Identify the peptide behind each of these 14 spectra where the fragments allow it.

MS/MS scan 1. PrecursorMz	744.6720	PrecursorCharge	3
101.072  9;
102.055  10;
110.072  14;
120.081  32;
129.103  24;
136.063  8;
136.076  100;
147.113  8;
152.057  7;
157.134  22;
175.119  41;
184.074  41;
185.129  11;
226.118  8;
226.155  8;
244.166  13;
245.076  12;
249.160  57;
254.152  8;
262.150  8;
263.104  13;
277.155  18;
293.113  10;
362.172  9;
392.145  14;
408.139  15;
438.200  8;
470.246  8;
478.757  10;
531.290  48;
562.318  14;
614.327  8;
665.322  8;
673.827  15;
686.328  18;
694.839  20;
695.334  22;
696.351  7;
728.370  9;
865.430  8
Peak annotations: y1 = 175.119, y2 = 262.150, y5 = 531.290, b2 = 277.155, y6-H3PO4 = 614.327, y7-H3PO4 = 728.370, y8-H3PO4 = 865.430, a2 = 249.160, ED internal = 245.076, DF internal = 263.104, YE internal = 293.113, DFV internal = 362.172, EDF internal = 392.145, YED internal = 408.139, immonium E = 102.055, immonium H = 110.072, immonium F = 120.081, immonium Y = 136.076
Suggested sequence: IYEDFVVATTEHNT[Phospho]PTASR as its M+1 isotope
Confidence in the match: about even, 60%

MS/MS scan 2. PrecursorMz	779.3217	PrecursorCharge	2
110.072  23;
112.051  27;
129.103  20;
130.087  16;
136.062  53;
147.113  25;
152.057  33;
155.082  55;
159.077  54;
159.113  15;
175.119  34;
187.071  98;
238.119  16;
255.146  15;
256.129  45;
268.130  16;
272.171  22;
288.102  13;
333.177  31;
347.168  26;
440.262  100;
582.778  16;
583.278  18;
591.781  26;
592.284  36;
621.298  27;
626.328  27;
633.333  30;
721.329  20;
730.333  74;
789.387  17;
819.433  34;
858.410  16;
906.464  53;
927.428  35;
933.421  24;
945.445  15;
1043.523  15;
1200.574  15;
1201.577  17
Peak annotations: y1 = 175.119, y7 = 633.333, y9 = 819.433, y10 = 906.464, y11 = 1043.523, y13-H3PO4²⁺ = 621.298, b3-H3PO4 = 288.102, p-H3PO4²⁺ = 730.333, immonium H = 110.072
Suggested sequence: SMS[Phospho]EHSSVSGGGLSR
Confidence in the match: more likely than not, 75%
Runners-up: S[Phospho]MSEHSSVSGGGLSR, less likely, 20%
Localization is not certain.
Species: Neurospora crassa

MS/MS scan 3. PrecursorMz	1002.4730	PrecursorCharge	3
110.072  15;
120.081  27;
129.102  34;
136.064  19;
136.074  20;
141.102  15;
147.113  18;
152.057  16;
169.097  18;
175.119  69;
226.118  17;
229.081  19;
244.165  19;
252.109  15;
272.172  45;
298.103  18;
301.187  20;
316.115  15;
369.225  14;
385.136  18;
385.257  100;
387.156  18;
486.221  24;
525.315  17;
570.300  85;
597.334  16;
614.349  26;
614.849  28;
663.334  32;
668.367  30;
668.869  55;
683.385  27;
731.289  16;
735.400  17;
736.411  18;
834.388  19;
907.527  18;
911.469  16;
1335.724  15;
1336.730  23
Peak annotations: y1 = 175.119, y2 = 272.172, y5 = 570.300, y6 = 683.385, b2 = 252.109, immonium H = 110.072
Suggested sequence: NHPQLSTIQSQTSDSSTSS[Phospho]AAIIPSNPR as its M+1 isotope
Confidence in the match: less likely, 15%
Runners-up: NHPQLS[Phospho]TIQSQTSDSSTSSAAIIPSNPR as its M+1 isotope, less likely, 10%; NHPQLSTIQSQTSDSSTS[Phospho]SAAIIPSNPR as its M+1 isotope, less likely, 10%; NHPQLST[Phospho]IQSQTSDSSTSSAAIIPSNPR as its M+1 isotope, less likely, 5%
Localization is not certain.

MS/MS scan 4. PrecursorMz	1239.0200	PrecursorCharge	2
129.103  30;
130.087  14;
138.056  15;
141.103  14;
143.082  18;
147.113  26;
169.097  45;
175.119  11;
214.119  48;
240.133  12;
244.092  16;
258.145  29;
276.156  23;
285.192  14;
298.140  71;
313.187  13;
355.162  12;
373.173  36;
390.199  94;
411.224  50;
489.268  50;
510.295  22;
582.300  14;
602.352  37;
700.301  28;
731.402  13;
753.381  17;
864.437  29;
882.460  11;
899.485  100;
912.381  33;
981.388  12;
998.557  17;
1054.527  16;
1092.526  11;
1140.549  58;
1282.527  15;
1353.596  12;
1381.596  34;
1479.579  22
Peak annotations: y1 = 147.113, y2 = 276.156, y3 = 390.199, y4 = 489.268, y5 = 602.352, y6 = 731.402, y8 = 899.485, y9 = 998.557, y1-H2O = 129.103, y1-NH3 = 130.087, y2-H2O = 258.145, y3-NH3 = 373.173, y8-NH3 = 882.460, b8-H3PO4 = 700.301, b10-H3PO4 = 912.381, b15-H3PO4 = 1479.579, PA-CO internal = 141.103, PA internal = 169.097, VN internal = 214.119, NE internal = 244.092, PAE internal = 298.140, PAEL internal = 411.224, PAELV internal = 510.295
Suggested sequence: GDSS[Phospho]AGSRPDSAT[Phospho]EVPAELVNEK as its M+1 isotope
Confidence in the match: less likely, 20%
Runners-up: GDSS[Phospho]AGSRPDS[Phospho]ATEVPAELVNEK as its M+1 isotope, less likely, 20%; GDS[Phospho]SAGSRPDSAT[Phospho]EVPAELVNEK as its M+1 isotope, less likely, 15%; GDS[Phospho]SAGSRPDS[Phospho]ATEVPAELVNEK as its M+1 isotope, less likely, 15%
Localization is not certain.

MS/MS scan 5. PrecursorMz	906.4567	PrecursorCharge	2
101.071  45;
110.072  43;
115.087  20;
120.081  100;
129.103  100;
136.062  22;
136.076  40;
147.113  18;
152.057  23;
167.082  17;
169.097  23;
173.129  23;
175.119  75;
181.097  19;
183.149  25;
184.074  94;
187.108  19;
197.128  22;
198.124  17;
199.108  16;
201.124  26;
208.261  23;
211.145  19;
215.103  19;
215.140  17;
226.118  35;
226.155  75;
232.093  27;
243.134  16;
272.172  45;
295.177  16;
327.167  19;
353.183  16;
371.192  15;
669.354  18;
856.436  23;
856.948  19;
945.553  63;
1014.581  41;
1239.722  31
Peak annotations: y1 = 175.119, y8 = 945.553, y11²⁺ = 669.354, b3 = 232.093, y9-H3PO4 = 1014.581, y11-H3PO4 = 1239.722, b4-H2O = 327.167, immonium F = 120.081
Suggested sequence: SGSLEPKS[Phospho]PVNILSFR as its M+1 isotope
Confidence in the match: more likely than not, 70%

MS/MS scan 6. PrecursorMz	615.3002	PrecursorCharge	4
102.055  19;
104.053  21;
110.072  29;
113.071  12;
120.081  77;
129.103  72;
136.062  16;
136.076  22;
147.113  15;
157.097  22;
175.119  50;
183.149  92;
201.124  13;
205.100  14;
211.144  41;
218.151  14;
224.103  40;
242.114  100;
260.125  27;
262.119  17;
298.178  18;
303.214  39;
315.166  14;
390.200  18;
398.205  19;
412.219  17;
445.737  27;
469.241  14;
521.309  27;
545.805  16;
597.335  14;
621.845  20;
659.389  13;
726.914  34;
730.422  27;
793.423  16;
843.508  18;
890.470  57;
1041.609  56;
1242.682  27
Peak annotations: y1 = 175.119, y2 = 303.214, y8 = 793.423, y9 = 890.470, y9²⁺ = 445.737, immonium E = 102.055, immonium F = 120.081
Suggested sequence: GRS[Phospho]PLEGVETSFNLPGASSTSKR as its M+1 isotope
Confidence in the match: about even, 50%

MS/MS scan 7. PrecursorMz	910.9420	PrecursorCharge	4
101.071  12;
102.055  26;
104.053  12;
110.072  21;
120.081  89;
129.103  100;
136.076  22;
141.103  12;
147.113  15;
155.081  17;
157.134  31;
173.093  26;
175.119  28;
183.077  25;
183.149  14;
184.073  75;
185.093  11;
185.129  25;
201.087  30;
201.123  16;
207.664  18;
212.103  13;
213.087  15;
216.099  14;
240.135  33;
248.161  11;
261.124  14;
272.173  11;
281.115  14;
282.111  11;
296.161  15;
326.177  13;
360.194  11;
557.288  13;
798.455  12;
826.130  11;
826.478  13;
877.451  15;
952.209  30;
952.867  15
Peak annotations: none made
Suggested sequence: no peptide assigned

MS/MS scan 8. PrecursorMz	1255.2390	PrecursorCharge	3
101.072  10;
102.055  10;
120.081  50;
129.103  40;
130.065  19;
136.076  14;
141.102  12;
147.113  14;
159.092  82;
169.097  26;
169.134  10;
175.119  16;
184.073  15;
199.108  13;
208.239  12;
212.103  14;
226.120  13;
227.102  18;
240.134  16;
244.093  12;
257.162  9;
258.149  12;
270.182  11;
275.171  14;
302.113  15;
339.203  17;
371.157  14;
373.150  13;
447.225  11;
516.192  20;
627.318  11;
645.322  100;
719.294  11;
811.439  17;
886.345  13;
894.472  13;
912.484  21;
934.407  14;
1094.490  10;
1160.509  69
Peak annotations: y1 = 147.113, y2 = 275.171, y4 = 447.225, y6 = 645.322, y9 = 934.407, y11 = 1160.509, b3 = 270.182, y1-H2O = 129.103, y2-H2O = 257.162, b8-H3PO4 = 811.439, b9-H3PO4 = 912.484, TP internal = 199.108, PN internal = 212.103, QP internal = 226.120, PE internal = 227.102, NE internal = 244.093, DW internal = 302.113, LQP internal = 339.203, DPTG internal = 371.157, DWA internal = 373.150, PESSD internal = 516.192, immonium Q = 101.072, immonium E = 102.055, immonium F = 120.081, immonium Y = 136.076, immonium W = 159.092
Suggested sequence: LGVLS[Phospho]PDFTPNYTNEFLDWALQPESSDPTGDQK as its M+2 isotope
Confidence in the match: more likely than not, 70%
Runners-up: LGVLSPDFT[Phospho]PNYTNEFLDWALQPESSDPTGDQK as its M+2 isotope, less likely, 10%
Localization is not certain.

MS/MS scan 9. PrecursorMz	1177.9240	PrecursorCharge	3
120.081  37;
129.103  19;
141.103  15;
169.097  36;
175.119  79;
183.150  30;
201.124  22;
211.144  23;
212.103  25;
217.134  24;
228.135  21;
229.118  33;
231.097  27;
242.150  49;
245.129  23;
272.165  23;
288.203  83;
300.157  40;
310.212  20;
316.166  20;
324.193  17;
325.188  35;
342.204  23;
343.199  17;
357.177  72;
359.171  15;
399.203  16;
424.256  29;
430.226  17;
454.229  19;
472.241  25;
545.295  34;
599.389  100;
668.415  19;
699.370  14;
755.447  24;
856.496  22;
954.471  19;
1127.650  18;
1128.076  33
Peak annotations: y1 = 175.119, y2 = 288.203, y5 = 599.389, y8 = 954.471, b2 = 242.150, b3 = 343.199, b4 = 472.241, b6 = 699.370, y6-H3PO4 = 668.415, y7-H3PO4 = 755.447, y8-H3PO4 = 856.496, y11-H3PO4 = 1127.650, b3-H2O = 325.188, b4-H2O = 454.229, PI-CO internal = 183.150, PI internal = 211.144, NP internal = 212.103, PF-CO internal = 217.134, IN internal = 228.135, TE internal = 231.097, PF internal = 245.129, PIV internal = 310.212, PFA internal = 316.166, EIN internal = 357.177, NPF internal = 359.171, NPIV internal = 424.256, immonium F = 120.081
Suggested sequence: LQTEINPIVNPFATATGDSSTFGTLTSS[Phospho]PTLIR as its M+2 isotope
Confidence in the match: highly likely, 85%
Intensity explained: 73%; Species: Neurospora crassa

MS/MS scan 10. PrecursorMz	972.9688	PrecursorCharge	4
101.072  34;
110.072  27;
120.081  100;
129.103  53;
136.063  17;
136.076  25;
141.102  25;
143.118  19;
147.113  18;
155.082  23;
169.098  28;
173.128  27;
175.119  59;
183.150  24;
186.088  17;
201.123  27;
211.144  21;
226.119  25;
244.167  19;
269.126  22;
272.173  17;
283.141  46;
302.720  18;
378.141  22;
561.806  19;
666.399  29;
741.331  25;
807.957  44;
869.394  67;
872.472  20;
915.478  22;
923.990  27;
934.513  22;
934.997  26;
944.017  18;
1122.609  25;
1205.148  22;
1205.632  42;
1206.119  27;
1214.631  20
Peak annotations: y1 = 175.119, y11²⁺ = 666.399, y14²⁺ = 807.957, b8 = 741.331, b9 = 869.394, y17-H3PO4²⁺ = 934.513, y23-H3PO4²⁺ = 1205.148, a2 = 143.118, PGN internal = 269.126, QPG internal = 283.141, immonium Q = 101.072, immonium H = 110.072, immonium Y = 136.076
Suggested sequence: GLSHGSAMQPGNGSVPGQSTAPSS[Phospho]PADSISLQRPIYVR as its M+2 isotope
Confidence in the match: about even, 40%
Runners-up: GLSHGSAMQPGNGSVPGQSTAPS[Phospho]SPADSISLQRPIYVR as its M+2 isotope, less likely, 15%
Localization is not certain.

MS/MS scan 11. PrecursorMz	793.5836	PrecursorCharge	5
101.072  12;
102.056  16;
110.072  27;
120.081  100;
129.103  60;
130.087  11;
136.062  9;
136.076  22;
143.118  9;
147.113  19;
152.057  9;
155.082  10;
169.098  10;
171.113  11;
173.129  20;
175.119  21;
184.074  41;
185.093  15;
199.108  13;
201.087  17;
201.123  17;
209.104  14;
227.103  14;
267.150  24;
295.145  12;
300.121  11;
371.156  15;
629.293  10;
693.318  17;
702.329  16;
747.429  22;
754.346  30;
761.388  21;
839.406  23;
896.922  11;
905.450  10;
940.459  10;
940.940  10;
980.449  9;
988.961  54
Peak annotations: y1 = 175.119, y7 = 905.450, y12²⁺ = 754.346, y14²⁺ = 839.406, y15²⁺ = 896.922, y17²⁺ = 988.961, b2 = 209.104, b12²⁺ = 702.329, y17-NH3²⁺ = 980.449, b11-H2O²⁺ = 629.293, b12-H2O²⁺ = 693.318, GL-CO internal = 143.118, GL internal = 171.113, LS-CO internal = 173.129, PS internal = 185.093, PE-CO internal = 199.108, LS internal = 201.123, PE internal = 227.103, PSD internal = 300.121, PSDA internal = 371.156, immonium Q = 101.072, immonium E = 102.056, immonium H = 110.072, immonium F = 120.081, immonium Y = 136.076
Suggested sequence: AHNRLS[Phospho]NTTLSQIATAGGLPSDAVPNEFDRYPEQGR as its M+1 isotope
Confidence in the match: less likely, 20%
Runners-up: AHNRLSNTT[Phospho]LSQIATAGGLPSDAVPNEFDRYPEQGR as its M+1 isotope, less likely, 10%; AHNRLSNT[Phospho]TLSQIATAGGLPSDAVPNEFDRYPEQGR as its M+1 isotope, less likely, 10%; AHNRLSNTTLS[Phospho]QIATAGGLPSDAVPNEFDRYPEQGR as its M+1 isotope, less likely, 10%
Localization is not certain.

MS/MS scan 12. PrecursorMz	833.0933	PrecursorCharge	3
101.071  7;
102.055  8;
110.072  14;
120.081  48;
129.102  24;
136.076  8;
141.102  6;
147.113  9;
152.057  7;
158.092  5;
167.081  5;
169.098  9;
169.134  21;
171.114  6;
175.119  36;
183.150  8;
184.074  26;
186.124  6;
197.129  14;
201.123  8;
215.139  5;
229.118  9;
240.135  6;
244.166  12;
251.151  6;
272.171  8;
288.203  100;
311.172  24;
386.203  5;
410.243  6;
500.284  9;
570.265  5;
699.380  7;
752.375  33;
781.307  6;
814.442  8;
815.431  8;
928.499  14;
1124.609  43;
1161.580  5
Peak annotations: y1 = 175.119, y4 = 500.284, y6 = 699.380, y10 = 1124.609, b2 = 251.151, b5 = 570.265, b21²⁺ = 1161.580, y1-NH3 = 158.092, y3-NH3 = 386.203, b7-H3PO4 = 752.375, PVN internal = 311.172, PVNV internal = 410.243, immonium Q = 101.071, immonium E = 102.055, immonium H = 110.072, immonium F = 120.081
Suggested sequence: HLGFDS[Phospho]IPVNVIPVTQAQPVER as its M+1 isotope
Confidence in the match: highly likely, 85%
Intensity explained: 44%; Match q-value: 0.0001; Species: Neurospora crassa

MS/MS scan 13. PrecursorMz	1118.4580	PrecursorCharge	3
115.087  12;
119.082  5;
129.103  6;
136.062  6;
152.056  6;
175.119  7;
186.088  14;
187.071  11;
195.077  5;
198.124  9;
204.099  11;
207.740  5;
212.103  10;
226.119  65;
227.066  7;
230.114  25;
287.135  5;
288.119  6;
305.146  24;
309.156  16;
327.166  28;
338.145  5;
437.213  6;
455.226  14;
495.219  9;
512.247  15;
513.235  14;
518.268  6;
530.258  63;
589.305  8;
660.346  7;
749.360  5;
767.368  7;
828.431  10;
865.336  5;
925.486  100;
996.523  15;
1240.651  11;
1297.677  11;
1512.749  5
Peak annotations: y2 = 204.099, y3 = 305.146, y5 = 530.258, y2-H2O = 186.088, y2-NH3 = 187.071, y3-H2O = 287.135, y3-NH3 = 288.119, y5-H2O = 512.247, y5-NH3 = 513.235, b8-H3PO4 = 865.336, PQT-H2O internal = 309.156, PQT internal = 327.166, PQTQ internal = 455.226
Suggested sequence: KLNEGSS[Phospho]S[Phospho]PPQEGQHDEDEEEVAGLPQTQG as its M+1 isotope
Confidence in the match: less likely, 25%
Runners-up: KLNEGS[Phospho]SS[Phospho]PPQEGQHDEDEEEVAGLPQTQG as its M+1 isotope, less likely, 25%; KLNEGS[Phospho]S[Phospho]SPPQEGQHDEDEEEVAGLPQTQG as its M+1 isotope, less likely, 5%
Localization is not certain.

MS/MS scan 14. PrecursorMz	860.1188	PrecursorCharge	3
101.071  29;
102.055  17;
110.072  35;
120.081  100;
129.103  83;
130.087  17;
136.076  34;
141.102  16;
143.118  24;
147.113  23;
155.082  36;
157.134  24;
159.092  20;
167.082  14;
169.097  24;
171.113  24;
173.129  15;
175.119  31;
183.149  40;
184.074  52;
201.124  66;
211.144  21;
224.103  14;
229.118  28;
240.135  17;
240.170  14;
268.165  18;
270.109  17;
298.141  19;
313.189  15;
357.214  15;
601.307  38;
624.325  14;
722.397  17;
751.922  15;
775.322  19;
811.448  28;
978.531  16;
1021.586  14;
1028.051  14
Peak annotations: y4 = 357.214, b2 = 171.113, b15²⁺ = 751.922, b19²⁺ = 978.531, a2 = 143.118, immonium Q = 101.071, immonium E = 102.055, immonium H = 110.072
Suggested sequence: GLLSDKAEKPALHAAPLDQVS[Phospho]PGIA
Confidence in the match: about even, 60%

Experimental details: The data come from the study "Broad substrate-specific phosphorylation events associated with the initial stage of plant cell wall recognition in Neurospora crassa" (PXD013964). This one is from Neurospora crassa. The protease here was trypsin. Data acquired on Q Exactive.